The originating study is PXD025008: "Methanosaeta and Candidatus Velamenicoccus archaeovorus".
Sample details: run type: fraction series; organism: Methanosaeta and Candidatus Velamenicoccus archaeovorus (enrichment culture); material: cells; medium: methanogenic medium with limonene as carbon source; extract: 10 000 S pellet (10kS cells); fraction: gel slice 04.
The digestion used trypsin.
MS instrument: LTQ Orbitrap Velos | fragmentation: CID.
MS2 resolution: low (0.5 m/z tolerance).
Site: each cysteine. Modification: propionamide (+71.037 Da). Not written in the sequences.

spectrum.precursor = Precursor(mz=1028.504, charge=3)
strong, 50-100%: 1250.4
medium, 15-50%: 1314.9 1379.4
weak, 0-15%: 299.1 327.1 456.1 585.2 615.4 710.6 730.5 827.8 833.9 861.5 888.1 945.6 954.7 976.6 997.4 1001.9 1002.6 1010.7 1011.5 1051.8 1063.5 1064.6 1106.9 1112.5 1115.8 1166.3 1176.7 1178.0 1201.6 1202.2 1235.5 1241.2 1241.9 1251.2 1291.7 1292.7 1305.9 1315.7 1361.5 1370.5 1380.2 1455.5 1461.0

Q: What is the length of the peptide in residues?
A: Length: 26 residues.

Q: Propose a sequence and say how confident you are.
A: YYEEPATQVLDEIIKDISDMDIEVVR
Estimated probability: 99%

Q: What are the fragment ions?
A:
mz,ion
456.1,b3
585.2,b4
615.4,y5
730.5,y6
833.9,y22+++
861.5,y7
976.6,y8
1051.8,y18++
1063.5,y9
1064.6,y9 13C
1115.8,y19++
1166.3,y20++
1241.2,y22-H2O++
1250.4,y22++
1305.9,y23-H2O++
1314.9,y23++
1370.5,y24-H2O++
1379.4,y24++

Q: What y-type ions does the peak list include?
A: y5, y6, y7, y8, y9, y18, y19, y20, y22, y23 and y24.